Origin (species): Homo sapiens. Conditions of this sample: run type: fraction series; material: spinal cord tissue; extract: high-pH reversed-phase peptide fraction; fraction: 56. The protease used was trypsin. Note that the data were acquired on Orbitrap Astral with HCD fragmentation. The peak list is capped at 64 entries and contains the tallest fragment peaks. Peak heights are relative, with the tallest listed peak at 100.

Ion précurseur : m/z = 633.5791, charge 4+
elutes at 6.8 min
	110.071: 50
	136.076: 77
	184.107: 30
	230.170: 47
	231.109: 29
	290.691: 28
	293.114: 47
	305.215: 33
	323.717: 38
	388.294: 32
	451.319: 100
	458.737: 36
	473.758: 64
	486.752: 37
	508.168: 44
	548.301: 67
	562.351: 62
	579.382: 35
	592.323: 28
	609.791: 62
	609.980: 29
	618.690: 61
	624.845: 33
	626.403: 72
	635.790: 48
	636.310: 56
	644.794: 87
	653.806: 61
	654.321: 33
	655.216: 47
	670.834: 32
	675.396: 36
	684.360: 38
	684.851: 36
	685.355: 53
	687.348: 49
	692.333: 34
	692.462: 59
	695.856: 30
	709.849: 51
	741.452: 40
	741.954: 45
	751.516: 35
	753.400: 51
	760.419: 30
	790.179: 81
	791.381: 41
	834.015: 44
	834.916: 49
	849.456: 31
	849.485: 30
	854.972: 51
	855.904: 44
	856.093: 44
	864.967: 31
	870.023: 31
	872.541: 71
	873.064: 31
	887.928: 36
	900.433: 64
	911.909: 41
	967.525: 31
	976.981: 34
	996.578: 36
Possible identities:
1. (+304.21)-AGDFHRN(+0.98)DSIYEELQK(+304.21) (90%)
Modifications: a TMTpro tag on the N-terminus, deamidation on N7 and a TMTpro tag on K16; Calculated monoisotopic mass: 2530.2949 Da; Intensity explained: 29%; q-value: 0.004; From protein: Bis(5'-adenosyl)-triphosphatase (FHIT, P49789); Stretches of unproven order: A1-D3, F4-D8, S9-I10
Fragment ions: {"y_1": 451.319, "b_9-NH3^2": 644.794, "immonium Y": 136.076, "b_3": 548.301, "y_2-NH3": 562.351, "b_8^2": 609.791, "y_3": 692.462, "b_10^2": 709.849, "immonium H": 110.071, "b_12^2": 855.904, "b_13-NH3^2": 911.909, "b_11^2": 791.381, "y_2": 579.382, "b_14^2": 976.981, "whole tag": 305.215}